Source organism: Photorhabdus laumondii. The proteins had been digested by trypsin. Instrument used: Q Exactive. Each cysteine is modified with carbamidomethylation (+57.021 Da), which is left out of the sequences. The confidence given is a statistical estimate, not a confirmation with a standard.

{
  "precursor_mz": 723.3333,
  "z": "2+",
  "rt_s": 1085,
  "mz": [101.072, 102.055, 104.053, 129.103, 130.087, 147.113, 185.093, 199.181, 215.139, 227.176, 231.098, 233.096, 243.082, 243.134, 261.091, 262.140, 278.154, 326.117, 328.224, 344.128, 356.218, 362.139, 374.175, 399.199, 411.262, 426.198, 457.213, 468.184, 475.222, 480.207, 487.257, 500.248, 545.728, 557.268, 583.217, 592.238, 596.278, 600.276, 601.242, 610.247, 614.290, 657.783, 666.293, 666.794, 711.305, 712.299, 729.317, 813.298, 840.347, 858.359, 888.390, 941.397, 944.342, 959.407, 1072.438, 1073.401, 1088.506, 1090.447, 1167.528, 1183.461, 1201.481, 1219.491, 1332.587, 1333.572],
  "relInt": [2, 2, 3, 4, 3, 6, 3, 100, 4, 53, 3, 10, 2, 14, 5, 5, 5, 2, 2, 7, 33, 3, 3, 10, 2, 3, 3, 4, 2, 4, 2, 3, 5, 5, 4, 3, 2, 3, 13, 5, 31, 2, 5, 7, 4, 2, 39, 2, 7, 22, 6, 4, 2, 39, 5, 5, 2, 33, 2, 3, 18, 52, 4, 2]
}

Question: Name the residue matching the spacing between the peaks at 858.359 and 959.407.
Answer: Gap of 101.048 observed, consistent with residue mass 101.048 for threonine (T).

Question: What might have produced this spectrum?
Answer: IIEMTEN(+0.98)GGTHDK [almost certain]

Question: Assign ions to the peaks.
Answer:
102.055: E immonium
104.053: M immonium
129.103: y_1-H2O
130.087: y_1-NH3
147.113: y_1
199.181: a_2
215.139: internal IE-CO
227.176: b_2
231.098: internal TE
233.096: internal MT
243.082: internal EM-H2O
243.134: internal IE
261.091: internal EM
262.140: y_2
328.224: a_3
344.128: internal EMT-H2O
356.218: b_3
362.139: internal EMT
374.175: internal IEM
399.199: y_3
475.222: internal IEMT
480.207: y_9++
487.257: b_4
500.248: y_4
545.728: y_10++
557.268: y_5
596.278: y_6-H2O
601.242: y_11-H2O++
610.247: y_11++
614.290: y_6
657.783: y_12-H2O++
666.794: y_12++
711.305: y_7-H2O
712.299: y_7-H2O iso1
729.317: y_7
840.347: y_8-H2O
858.359: y_8
941.397: y_9-H2O
959.407: y_9
1072.438: y_10-H2O
1090.447: y_10
1201.481: y_11-H2O
1219.491: y_11